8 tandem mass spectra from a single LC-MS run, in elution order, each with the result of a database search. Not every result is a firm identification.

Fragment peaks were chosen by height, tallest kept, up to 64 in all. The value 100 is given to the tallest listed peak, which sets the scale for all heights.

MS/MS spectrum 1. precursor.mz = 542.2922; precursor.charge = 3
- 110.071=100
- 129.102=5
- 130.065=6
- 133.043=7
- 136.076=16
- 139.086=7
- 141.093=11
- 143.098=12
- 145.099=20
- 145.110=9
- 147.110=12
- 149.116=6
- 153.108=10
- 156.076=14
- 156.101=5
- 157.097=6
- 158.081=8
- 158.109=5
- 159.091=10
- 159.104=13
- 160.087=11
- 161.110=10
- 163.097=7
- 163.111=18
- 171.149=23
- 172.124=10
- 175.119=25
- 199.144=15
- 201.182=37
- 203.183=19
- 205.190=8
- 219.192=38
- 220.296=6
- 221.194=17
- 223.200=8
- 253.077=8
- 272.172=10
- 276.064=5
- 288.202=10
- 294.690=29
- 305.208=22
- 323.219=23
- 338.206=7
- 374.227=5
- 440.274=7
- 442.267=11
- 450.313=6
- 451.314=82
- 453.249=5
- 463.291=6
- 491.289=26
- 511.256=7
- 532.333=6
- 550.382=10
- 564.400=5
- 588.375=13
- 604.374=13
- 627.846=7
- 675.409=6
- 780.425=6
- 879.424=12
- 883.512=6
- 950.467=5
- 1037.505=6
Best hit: [iTRAQ8plex]-WIC[Carbamidomethyl]DASHK[iTRAQ8plex]
Assignment confidence: high, 98%
Other possibilities: none
Annotated peaks: Imm-H 110.071, Imm-C(cam) 133.043, Imm-W 159.091, y2++ 294.690, y3++ 338.206, y1 451.314, a1 463.291, b1 491.289, y6++ 511.256, y2 588.375, b2 604.374, y3 675.409, b4 879.424, b5 950.467, b6 1037.505

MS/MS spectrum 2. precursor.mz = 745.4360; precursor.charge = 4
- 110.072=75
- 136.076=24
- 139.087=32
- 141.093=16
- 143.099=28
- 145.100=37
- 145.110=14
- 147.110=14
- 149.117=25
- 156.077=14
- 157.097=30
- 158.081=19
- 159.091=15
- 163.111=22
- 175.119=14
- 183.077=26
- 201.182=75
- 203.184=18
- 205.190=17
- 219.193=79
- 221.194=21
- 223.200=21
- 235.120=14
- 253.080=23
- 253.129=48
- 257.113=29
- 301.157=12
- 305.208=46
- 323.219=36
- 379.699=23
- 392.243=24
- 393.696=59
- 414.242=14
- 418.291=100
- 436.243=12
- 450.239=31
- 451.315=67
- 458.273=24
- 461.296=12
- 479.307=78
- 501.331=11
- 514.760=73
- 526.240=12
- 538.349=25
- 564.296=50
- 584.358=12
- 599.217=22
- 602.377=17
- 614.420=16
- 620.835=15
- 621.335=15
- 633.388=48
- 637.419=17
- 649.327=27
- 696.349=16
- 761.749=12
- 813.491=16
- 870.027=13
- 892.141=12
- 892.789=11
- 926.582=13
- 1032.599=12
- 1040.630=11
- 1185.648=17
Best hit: [iTRAQ8plex]-SPC[Carbamidomethyl]HIEVILAEK[iTRAQ8plex]EQVVSK[iTRAQ8plex]
Assignment confidence: high, 99%
Other possibilities: none
Annotated peaks: Imm-H 110.072, b1 392.243, b4++ 393.696, b5++ 450.239, y1 451.315, a2 461.296, b6++ 514.760, y2 538.349, b7++ 564.296, b8++ 620.835, a3 621.335, int AEK[iTRAQ8plex] 633.388, y3 637.419, b3 649.327, y9++ 813.491, y10++ 870.027, y11++ 926.582, y13++ 1040.630

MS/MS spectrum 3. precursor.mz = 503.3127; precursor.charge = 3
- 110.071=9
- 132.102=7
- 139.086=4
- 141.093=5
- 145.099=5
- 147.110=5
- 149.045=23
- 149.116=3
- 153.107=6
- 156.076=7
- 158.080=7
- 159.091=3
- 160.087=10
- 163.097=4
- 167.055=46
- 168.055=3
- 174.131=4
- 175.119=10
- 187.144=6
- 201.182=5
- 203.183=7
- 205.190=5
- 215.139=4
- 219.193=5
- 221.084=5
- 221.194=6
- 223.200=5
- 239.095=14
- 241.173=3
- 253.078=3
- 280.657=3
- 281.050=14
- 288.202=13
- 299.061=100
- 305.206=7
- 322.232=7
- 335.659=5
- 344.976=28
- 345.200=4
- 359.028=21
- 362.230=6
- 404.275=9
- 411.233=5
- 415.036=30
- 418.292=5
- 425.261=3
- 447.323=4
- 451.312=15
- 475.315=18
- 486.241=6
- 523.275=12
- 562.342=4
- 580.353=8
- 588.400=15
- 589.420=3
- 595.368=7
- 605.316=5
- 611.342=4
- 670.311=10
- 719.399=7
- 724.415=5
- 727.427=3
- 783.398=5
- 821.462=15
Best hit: [iTRAQ8plex]-GLLVPEGLHLR
Assignment confidence: high, 99%
Other possibilities: none
Annotated peaks: Imm-H 110.071, y1 175.119, y2 288.202, b1 362.230, y7++ 411.233, y3 425.261, a2 447.323, b2 475.315, b3 588.400, y5 595.368, y6 724.415, y7 821.462

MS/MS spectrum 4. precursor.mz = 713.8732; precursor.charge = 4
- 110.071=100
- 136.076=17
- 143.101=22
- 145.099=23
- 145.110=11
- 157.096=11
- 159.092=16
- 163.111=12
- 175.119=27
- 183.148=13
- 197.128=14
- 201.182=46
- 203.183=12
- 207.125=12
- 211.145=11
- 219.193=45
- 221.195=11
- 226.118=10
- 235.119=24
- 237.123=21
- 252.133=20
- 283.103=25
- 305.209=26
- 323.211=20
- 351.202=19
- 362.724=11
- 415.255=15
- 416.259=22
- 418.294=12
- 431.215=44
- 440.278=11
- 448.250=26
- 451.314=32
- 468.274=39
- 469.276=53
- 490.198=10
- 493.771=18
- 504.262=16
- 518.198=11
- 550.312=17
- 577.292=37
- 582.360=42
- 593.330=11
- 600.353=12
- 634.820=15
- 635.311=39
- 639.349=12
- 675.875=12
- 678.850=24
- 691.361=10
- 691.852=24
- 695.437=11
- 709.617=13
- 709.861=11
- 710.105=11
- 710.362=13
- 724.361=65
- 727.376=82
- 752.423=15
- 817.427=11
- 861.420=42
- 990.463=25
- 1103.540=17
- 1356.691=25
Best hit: QGDPHGK[iTRAQ8plex]FDLPPGVLEHFETATR
Assignment confidence: fairly high, 90%
Other possibilities: none
Annotated peaks: Imm-H 110.071, int GV 157.096, y1 175.119, int LP-CO 183.148, int PH-CO 207.125, int LP 211.145, int PH 235.119, int PPG 252.133, b3-H2O 283.103, int PPGV 351.202, y7++ 431.215, y4 448.250, b7-NH3++ 504.262, b5-NH3 518.198, y5 577.292, int PPGVLE 593.330, b9-H2O++ 634.820, b9-NH3++ 635.311, y12++ 678.850, b10-H2O++ 691.361, b10-NH3++ 691.852, p-NH3++++ 709.617, y6 724.361, y13++ 727.376, int GK[iTRAQ8plex]FD 752.423, b13-NH3++ 817.427, y7 861.420, y8 990.463, y9 1103.540, y12 1356.691

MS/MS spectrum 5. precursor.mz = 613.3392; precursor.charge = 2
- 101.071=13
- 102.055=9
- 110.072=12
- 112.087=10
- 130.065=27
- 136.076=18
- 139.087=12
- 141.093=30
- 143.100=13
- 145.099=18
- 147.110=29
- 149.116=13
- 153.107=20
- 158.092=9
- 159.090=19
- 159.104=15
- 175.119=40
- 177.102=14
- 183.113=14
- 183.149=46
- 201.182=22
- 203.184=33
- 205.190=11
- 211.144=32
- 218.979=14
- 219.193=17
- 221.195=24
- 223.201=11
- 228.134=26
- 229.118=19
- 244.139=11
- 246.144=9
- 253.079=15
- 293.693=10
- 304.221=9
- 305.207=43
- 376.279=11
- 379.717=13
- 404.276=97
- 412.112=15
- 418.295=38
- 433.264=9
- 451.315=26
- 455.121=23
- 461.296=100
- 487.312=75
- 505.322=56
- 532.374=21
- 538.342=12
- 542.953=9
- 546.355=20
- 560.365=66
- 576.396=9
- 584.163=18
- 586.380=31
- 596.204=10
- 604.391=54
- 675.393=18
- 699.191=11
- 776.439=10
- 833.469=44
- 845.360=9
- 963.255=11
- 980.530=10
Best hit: [iTRAQ8plex]-LQETGFQV
Assignment confidence: medium, 70%
Other possibilities: none
Annotated peaks: Imm-Q 101.071, Imm-E 102.055, y2-H2O 228.134, y2-NH3 229.118, y2 246.144, b1 418.295, b2 546.355, b3 675.393, b4 776.439, b5 833.469, b6 980.530

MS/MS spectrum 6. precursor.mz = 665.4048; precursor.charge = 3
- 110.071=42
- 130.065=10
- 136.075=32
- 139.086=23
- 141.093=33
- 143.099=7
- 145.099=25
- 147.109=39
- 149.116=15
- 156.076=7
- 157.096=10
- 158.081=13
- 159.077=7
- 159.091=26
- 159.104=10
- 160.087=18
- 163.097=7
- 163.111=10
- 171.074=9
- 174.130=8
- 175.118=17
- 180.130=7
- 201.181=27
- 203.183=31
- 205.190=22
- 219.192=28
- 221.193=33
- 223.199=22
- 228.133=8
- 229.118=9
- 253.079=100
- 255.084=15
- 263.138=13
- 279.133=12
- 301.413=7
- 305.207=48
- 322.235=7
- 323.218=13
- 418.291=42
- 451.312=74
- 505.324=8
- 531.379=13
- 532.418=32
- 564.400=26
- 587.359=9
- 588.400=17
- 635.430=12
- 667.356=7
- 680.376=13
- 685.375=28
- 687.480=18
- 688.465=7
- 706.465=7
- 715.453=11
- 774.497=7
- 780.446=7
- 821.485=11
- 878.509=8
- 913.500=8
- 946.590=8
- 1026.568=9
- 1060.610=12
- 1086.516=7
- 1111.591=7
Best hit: [iTRAQ8plex]-LLGVSTANLDAAIK[iTRAQ8plex]
Assignment confidence: high, 99%
Other possibilities: none
Annotated peaks: b1 418.291, y1 451.312, b2 531.379, y2 564.400, b3 588.400, y3 635.430, b4 687.480, y4-H2O 688.465, y4 706.465, b5 774.497, y13-NH3++ 780.446, y5 821.485, b7 946.590, b8 1060.610

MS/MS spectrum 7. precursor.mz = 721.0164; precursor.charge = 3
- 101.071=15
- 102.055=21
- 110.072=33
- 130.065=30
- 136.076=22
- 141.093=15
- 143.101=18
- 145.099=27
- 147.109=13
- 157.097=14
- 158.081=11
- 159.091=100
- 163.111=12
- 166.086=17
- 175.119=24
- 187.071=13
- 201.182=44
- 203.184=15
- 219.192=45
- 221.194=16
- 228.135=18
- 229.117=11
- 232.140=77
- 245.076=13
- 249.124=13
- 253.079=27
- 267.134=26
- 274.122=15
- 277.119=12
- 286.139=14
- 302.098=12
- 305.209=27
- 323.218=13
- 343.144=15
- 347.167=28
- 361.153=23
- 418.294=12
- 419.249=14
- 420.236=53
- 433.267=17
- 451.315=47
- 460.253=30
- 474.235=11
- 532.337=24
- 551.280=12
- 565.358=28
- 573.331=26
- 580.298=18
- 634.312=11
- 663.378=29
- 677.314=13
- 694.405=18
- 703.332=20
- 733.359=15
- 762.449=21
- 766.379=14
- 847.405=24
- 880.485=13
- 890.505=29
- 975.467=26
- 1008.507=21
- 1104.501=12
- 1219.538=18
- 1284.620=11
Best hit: IC[Carbamidomethyl]SLVQAGIDEGANC[Carbamidomethyl]ILDGR
Assignment confidence: high, 99%
Other possibilities: none
Annotated peaks: Imm-Q 101.071, Imm-E 102.055, y1 175.119, y2 232.140, b2 274.122, int GID 286.139, int DEG 302.098, b3-H2O 343.144, y3 347.167, b3 361.153, y4 460.253, b4 474.235, y5 573.331, y6 733.359, y7 847.405, y9 975.467, y10 1104.501, y11 1219.538

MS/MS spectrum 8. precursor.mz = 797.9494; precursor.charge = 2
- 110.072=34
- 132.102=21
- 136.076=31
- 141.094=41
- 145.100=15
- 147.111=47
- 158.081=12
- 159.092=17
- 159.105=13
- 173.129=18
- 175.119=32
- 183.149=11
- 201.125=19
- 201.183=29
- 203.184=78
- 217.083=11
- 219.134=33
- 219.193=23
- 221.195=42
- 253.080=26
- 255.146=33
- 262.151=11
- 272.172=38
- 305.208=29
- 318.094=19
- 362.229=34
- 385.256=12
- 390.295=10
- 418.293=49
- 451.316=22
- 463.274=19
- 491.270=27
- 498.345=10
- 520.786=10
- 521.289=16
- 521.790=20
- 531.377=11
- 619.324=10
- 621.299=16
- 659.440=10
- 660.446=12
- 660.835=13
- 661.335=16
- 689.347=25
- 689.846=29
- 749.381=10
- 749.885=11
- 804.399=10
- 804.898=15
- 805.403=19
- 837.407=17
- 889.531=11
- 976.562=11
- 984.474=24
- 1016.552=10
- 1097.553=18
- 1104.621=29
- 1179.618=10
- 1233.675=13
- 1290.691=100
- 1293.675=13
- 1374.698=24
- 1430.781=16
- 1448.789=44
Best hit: no reliable match

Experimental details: The sample was obtained from Penaeus vannamei. Sample details: material: hepatopancreas; treatment: white spot syndrome virus infection; time: 12 h post infection. Peptides were generated by digestion with trypsin. Data were collected on Q Exactive HF.